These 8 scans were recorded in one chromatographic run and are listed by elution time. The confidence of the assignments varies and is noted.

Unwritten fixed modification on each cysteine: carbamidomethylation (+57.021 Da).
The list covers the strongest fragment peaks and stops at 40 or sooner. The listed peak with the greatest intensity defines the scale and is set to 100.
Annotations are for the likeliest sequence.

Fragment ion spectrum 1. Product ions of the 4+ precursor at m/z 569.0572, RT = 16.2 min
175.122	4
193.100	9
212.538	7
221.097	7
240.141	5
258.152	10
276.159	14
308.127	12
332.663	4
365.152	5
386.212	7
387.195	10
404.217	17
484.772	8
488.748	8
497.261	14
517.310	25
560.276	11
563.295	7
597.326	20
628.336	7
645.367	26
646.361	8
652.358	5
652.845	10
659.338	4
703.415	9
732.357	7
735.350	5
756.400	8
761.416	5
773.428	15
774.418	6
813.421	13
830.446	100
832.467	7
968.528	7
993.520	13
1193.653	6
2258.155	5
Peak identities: 175.122 = y1 +R, 404.217 = y3 +TQ, 517.310 = y4 +I, 703.415 = y6 +SV, 968.528 = y8 +HQ, 484.772 = y8++, 1193.653 = y10 +PQ, 597.326 = y10++, 761.416 = y13++ +SLQ, 386.212 = y3-H2O, 387.195 = y3-NH3, 652.358 = y11-H2O++, 652.845 = y11-NH3++, 332.663 = b6-NH3++, 735.350 = b7-NH3
Ranking:
1. KVDHNSASLQPQHQSVITQR, probability 90%
Protein's organism: Homo sapiens

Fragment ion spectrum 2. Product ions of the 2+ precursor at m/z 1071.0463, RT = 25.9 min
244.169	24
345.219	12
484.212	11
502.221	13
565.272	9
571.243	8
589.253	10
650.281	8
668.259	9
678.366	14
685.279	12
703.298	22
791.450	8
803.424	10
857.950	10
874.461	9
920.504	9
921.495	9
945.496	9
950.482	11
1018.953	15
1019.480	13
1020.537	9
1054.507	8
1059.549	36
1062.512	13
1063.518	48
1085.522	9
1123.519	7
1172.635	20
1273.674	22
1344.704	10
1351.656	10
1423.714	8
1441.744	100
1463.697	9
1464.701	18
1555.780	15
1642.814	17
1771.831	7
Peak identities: 650.281 = y5, 1463.697 = y12, 565.272 = b5, 678.366 = b6 +L, 791.450 = b7 +L, 1062.512 = precursor-NH3++
Ranking:
1. AIQDHLLEVEQSKDQMEK, probability 60%

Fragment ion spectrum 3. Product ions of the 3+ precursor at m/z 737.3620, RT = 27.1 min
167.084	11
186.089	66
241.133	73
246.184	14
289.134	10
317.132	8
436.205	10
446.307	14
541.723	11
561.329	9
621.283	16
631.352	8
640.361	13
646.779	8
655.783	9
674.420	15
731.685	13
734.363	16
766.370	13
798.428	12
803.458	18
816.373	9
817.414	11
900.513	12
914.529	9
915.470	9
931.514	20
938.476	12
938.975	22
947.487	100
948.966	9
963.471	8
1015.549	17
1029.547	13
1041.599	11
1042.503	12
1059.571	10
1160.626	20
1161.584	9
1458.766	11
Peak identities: 640.361 = y5, 900.513 = y7 +FI, 1015.549 = y8 +D, 541.723 = b8++, 655.783 = b10++ +LD, 963.471 = y15-H2O++, 646.779 = b10-H2O++, 731.685 = precursor-NH3+++
Ranking:
1. EHDYRDEHLDFIQSHLR, probability 90%
Protein's organism: Homo sapiens
Further peaks fit a co-eluting peptide: GAGM[Oxidation]PGQHGQITQQELDTVVK, charge 3, m/z 737.38; its peaks: 186.089 = b3, 246.184 = y2, 446.307 = y4, 561.329 = y5, 674.420 = y6, 803.458 = y7, 1160.626 = y10

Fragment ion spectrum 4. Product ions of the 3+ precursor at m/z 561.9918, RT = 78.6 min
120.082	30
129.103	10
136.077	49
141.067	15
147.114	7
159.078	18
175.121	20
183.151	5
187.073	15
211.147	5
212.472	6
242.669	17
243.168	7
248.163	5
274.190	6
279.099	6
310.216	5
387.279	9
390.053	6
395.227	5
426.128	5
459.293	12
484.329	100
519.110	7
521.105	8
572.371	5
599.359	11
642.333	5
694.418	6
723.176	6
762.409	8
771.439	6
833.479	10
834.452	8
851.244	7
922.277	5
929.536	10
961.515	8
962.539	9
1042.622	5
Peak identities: 147.114 = y1 +K, 459.293 = y4 +PSK, 929.536 = y8, 1042.622 = y9 +I, 642.333 = b6, 129.103 = y1-H2O
Ranking:
1. CATPVIIDEILPSKK, probability 90%
Protein's organism: Homo sapiens

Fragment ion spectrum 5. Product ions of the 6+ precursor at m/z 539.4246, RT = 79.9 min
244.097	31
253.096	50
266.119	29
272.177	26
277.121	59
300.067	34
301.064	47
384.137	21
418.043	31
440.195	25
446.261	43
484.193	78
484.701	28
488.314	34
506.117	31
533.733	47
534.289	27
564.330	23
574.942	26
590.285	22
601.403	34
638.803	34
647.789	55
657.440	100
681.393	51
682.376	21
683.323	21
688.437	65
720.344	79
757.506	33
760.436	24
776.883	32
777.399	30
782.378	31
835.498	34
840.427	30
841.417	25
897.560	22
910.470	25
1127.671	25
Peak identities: 782.378 = y6, 910.470 = y7 +K, 638.803 = y10++ +DNH, 720.344 = y11++ +Y, 776.883 = y12++ +L, 253.096 = b2 +DH, 384.137 = b3 +M, 484.193 = b8++, 533.733 = b9++ +V, 647.789 = b11++ +LD
Ranking:
1. DHMVTMHDVLDAQWLYDNHKDESYLR, probability 90%
Protein's organism: Homo sapiens

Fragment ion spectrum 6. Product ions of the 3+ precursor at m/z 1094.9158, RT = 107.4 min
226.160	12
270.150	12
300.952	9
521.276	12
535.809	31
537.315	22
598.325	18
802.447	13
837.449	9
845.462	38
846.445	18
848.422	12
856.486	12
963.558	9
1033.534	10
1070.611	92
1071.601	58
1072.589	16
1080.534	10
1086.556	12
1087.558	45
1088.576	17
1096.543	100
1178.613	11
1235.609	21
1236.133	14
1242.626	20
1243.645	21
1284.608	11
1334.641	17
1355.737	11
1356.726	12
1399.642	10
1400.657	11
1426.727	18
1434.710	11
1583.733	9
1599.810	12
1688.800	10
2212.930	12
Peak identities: 521.276 = y4, 845.462 = y7 +PQV, 1070.611 = y9 +PK, 535.809 = y9++, 1355.737 = y12 +LGD, 270.150 = b3-H2O, 598.325 = b6-H2O
Ranking:
1. TSVQTVVVGHAVEFECLALGDPKPQVTWSK, probability 60%

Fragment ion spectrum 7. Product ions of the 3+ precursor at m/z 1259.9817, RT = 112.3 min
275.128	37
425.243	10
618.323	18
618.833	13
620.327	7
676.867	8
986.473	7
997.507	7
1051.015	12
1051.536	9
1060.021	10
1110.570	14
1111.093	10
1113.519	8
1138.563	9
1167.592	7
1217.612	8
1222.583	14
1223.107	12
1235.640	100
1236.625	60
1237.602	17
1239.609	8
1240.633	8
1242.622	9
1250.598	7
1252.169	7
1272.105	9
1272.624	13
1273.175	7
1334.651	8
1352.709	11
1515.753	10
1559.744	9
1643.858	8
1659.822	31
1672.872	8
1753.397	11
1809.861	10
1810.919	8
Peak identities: 1138.563 = y10, 1235.640 = y11 +P, 618.323 = y11++, 1659.822 = y15, 1334.651 = y24++, 275.128 = b2 +HH, 997.507 = b8, 1110.570 = b9 +L, 1239.609 = b10 +E, 620.327 = b10++, 1352.709 = b11 +L, 676.867 = b11++, 1515.753 = b12 +Y, 1643.858 = b13 +Q, 1060.021 = b18++, 1222.583 = b21++ +PVE, 1217.612 = y11-H2O, 986.473 = b17-H2O++, 1051.015 = b18-H2O++, 425.243 = internal-PVEV
Ranking:
1. HHPLHDFILELYQTGSTEPVEVPPELCHGIQGK, probability 90%
Protein's organism: Homo sapiens

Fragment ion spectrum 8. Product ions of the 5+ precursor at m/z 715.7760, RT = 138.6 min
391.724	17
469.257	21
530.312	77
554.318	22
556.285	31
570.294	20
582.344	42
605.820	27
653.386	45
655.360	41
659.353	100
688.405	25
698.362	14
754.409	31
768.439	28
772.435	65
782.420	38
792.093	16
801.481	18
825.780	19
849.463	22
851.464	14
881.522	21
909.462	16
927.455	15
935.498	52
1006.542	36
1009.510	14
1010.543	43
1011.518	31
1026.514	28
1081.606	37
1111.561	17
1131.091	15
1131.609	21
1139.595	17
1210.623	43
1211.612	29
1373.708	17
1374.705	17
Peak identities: 554.318 = y4, 655.360 = y5 +T, 768.439 = y6 +L, 881.522 = y7 +L, 1010.543 = y8 +E, 1081.606 = y9 +A, 1131.091 = y19++, 792.093 = y20+++ +L, 825.780 = y21+++ +T, 849.463 = y22+++ +A, 469.257 = b4, 582.344 = b5 +L, 653.386 = b6 +A, 782.420 = b7 +E
Ranking:
1. HLAFLAESCATLSQEQHSQELLAELLTHLER, probability 90%
Protein's organism: Homo sapiens

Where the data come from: In terms of species, the sample is from Homo sapiens. Sample details: strain: HK-2; material: cells; treatment: sodium oxalate. Digestion enzyme: trypsin. The instrument was Q Exactive, and the fragmentation method was HCD.